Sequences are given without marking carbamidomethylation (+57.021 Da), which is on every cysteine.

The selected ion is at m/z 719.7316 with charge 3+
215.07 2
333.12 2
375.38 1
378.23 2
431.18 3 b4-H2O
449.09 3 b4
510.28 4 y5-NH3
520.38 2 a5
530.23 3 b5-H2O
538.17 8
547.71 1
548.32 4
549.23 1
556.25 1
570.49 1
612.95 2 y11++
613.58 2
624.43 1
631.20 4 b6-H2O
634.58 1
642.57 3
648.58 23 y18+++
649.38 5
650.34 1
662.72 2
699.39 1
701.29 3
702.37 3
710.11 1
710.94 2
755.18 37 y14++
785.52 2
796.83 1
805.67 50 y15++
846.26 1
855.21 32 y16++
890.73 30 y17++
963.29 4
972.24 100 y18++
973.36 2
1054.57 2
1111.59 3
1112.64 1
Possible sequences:
#1 TLYAVTGQVEDEVKPIPLGK | 90%
Modifications: none
Formula: C98H161N23O31
Calculated monoisotopic mass: 2156.1729 Da
Explained intensity: 82%
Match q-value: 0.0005

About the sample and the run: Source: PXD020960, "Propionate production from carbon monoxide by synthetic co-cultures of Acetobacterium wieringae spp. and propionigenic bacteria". Organisms in this study: Acetobacterium wieringae and Anaerotignum neopropionicum DSM 3847. Cleaved with trypsin. Run on LTQ Orbitrap, fragmented with CID. Expect fragment mass errors of up to 0.5 m/z.